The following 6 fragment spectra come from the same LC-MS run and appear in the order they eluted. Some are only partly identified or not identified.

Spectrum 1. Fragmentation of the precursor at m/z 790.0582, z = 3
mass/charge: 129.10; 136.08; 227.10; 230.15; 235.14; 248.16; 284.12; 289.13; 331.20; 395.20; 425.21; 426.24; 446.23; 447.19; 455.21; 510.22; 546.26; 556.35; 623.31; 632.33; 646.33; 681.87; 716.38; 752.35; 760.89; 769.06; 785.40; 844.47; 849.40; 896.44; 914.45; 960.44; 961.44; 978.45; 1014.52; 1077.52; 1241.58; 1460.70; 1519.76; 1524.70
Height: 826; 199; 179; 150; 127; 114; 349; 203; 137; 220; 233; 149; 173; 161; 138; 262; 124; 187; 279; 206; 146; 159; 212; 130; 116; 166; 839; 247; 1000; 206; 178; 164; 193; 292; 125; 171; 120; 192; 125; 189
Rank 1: KTVNLC(cam)KPADYVEPEIDM(ox)TK at M+1 0.90
Peaks accounted for:
129.10 y(1)-H2O
136.08 imm. Y
227.10 internal EP
230.15 b(2)
248.16 y(2)
284.12 internal PAD
289.13 internal C(cam)K
331.20 y(3)-CH4SO
395.20 y(3)
425.21 y(7)++
426.24 b(4)-NH3
446.23 y(4)-CH4SO
447.19 internal PADY
455.21 internal VEPE
510.22 y(4)
546.26 internal PADYV
556.35 b(5)
623.31 y(5)
716.38 b(6)
752.35 y(6)
785.40 y(7)-CH4SO
844.47 b(7)
849.40 y(7)
914.45 y(8)-CH4SO
960.44 y(8)-H2O
961.44 y(8)-H2O M+1
978.45 y(8)
1077.52 y(9)

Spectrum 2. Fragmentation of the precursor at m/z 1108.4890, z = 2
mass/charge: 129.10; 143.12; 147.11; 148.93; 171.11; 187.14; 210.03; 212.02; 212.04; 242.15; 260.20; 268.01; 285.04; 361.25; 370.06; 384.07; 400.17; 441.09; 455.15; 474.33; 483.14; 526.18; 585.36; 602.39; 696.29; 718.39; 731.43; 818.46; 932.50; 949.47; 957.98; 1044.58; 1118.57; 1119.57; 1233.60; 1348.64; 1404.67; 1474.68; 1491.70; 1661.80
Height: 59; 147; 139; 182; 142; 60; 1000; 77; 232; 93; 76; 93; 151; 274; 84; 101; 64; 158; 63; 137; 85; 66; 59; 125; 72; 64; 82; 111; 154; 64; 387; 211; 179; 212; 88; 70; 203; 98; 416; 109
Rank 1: not identified

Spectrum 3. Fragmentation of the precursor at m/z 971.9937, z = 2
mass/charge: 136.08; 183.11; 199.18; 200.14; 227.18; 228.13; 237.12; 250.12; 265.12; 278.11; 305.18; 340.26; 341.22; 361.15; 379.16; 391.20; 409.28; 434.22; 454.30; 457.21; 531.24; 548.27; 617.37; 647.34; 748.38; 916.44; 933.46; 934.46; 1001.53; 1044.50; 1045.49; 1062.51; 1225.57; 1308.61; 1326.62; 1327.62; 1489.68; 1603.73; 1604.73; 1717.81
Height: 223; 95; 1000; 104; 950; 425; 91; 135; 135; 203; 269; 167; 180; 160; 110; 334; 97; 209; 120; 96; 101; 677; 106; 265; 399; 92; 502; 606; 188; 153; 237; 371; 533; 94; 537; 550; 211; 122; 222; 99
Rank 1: no confident match

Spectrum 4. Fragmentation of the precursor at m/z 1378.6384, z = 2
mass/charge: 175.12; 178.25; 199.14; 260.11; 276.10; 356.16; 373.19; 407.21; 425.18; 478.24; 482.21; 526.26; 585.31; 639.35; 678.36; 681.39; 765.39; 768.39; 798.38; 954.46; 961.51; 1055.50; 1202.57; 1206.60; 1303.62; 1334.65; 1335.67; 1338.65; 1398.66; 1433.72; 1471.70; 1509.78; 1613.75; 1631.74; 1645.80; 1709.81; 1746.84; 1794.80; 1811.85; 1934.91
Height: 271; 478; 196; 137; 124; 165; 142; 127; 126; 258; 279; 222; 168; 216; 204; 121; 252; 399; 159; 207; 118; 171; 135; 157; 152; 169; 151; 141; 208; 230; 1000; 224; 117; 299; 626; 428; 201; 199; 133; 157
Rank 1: QMLSGIQGMTPDVQNM(ox)MLSSIATMR 0.30; QMLSGIQGMTPDVQNM(ox)MLSSLATMR 0.30; QMLSGIQGMTPDVQNMM(ox)LSSIATMR 0.30
Peaks accounted for for the first candidate:
175.12 y(1)
260.11 b(2)
356.16 b(3)-NH3
373.19 b(3)
407.21 y(3)
478.24 y(4)
678.36 y(6)
765.39 y(7)
798.38 b(8)-NH3
1206.60 y(11)-CH4SO
1334.65 y(12)-CH4SO
1398.66 y(12)
1433.72 y(13)-CH4SO
1645.80 y(15)-CH4SO
1709.81 y(15)
1746.84 y(16)-CH4SO
1934.91 y(18)-CH4SO
Probable co-eluting peptide: VVLTDGNDFYC(cam)PATFTADEISYTR, 2+, precursor 1378.13. Ions: b(2) 199.14, y(4) 526.26, y(5) 639.35, y(6) 768.39, y(8) 954.46, y(9) 1055.50, y(10) 1202.57, y(11) 1303.62, y(13) 1471.70, y(14) 1631.74, y(15) 1794.80

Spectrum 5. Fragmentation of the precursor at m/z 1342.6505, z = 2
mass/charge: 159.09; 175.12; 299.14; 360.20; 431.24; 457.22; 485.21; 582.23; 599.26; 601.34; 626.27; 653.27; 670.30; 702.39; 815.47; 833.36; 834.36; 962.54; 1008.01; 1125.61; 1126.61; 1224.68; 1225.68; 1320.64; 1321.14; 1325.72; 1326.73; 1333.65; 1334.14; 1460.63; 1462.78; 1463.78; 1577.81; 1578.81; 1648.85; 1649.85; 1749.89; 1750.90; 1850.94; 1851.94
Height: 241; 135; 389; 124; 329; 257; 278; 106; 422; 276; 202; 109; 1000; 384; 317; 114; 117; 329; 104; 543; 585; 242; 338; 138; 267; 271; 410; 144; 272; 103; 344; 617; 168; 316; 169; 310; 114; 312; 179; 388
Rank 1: no reliable match

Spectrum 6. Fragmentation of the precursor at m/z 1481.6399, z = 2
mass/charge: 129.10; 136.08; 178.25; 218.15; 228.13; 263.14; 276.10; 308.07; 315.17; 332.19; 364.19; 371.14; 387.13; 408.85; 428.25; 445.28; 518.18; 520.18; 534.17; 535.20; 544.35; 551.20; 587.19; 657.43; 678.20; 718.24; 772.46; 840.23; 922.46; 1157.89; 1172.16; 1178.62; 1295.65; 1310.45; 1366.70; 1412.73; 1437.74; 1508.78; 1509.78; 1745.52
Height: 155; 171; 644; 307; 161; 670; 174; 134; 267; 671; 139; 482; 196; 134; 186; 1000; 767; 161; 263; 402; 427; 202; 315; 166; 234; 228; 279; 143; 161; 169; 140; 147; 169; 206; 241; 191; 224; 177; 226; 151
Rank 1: (pyro)-QMQM(ox)C(cam)MQQNM(ox)QAASTFMQDLVLNAK 0.55; (pyro)-QM(ox)QMC(cam)MQQNM(ox)QAASTFMQDLVLNAK 0.25; (pyro)-QMQM(ox)C(cam)M(ox)QQNMQAASTFMQDLVLNAK 0.10; (pyro)-QM(ox)QMC(cam)M(ox)QQNMQAASTFMQDLVLNAK 0.10
Peaks accounted for for the first candidate:
129.10 y(1)-H2O
218.15 y(2)
228.13 internal LN
276.10 internal QM(ox)
308.07 internal M(ox)C(cam)
315.17 y(3)-NH3
332.19 y(3)
371.14 b(3)
428.25 y(4)-NH3
445.28 y(4)
518.18 b(4)
544.35 y(5)
657.43 y(6)
678.20 b(5)
772.46 y(7)
1178.62 y(10)
1366.70 y(12)
1437.74 y(13)
1508.78 y(14)
1509.78 y(14) M+1

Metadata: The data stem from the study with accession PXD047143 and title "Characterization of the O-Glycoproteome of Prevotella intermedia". organism=Prevotella intermedia ATCC 25611 = DSM 20706. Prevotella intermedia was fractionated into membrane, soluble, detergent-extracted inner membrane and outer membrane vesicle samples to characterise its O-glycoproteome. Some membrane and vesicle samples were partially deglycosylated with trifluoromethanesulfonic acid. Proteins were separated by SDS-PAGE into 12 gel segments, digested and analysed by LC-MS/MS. For digestion, trypsin was used. The instrument was Orbitrap Fusion Lumos.